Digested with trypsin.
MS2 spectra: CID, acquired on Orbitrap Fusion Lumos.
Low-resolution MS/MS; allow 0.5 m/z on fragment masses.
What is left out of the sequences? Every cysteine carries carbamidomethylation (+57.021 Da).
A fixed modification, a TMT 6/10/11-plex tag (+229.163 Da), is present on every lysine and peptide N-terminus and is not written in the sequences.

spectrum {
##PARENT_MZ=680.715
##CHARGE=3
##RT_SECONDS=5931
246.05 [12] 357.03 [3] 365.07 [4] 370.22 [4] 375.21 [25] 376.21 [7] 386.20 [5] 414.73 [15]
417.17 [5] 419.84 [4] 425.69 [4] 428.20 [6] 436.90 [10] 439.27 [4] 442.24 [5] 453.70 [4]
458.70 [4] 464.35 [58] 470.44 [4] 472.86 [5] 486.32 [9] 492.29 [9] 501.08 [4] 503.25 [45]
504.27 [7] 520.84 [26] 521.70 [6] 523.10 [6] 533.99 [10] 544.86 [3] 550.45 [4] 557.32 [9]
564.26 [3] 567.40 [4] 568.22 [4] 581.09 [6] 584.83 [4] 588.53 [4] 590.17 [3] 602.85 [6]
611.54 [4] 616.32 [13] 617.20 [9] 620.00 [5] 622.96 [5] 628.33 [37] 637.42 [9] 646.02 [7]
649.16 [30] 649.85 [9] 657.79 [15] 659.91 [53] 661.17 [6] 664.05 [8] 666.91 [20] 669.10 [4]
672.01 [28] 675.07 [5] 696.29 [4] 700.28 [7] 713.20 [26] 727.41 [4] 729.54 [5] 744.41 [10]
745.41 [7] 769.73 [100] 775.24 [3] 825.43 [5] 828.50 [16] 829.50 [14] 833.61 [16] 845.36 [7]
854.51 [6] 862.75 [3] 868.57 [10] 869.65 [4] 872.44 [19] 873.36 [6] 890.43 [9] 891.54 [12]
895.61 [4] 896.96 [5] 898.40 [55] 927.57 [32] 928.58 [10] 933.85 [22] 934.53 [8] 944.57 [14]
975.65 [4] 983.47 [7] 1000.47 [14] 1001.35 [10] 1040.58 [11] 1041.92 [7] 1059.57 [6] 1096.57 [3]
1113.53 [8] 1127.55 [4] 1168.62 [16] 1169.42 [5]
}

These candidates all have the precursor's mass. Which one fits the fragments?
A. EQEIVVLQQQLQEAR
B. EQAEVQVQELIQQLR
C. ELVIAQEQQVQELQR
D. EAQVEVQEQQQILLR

Candidate A. The matched b and y ions number 17 for A, 4 for B, 1 for C and 4 for D.

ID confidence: confident, 99%
Identified fragments: b_11^2 769.73 | b_6^2 464.35 | b_13^2 898.40 | y_4 503.25 | b_6 927.57 | b_9^2 649.16 | b_7^2 520.84 | y_12^2 or b_10^2 713.20 | y_3 375.21 | b_14^2 933.85 | y_7 872.44 | b_5 828.50 | b_8 1168.62 | b_12^2 833.61 | b_5^2 414.73 | y_8 1000.47 | y_5 or b_3 616.32 | y_2 246.05 | b_7 1040.58 | b_6 iso1 928.58 | y_8 iso1 1001.35 | y_6 744.41 | y_7^2 436.90 | y_9^2 557.32 | y_9 1113.53 | y_3 iso1 376.21 | y_4 iso1 504.27 | y_7 iso1 873.36 | b_8 iso1 1169.42 | b_8^2 584.83 | y_6-17 727.41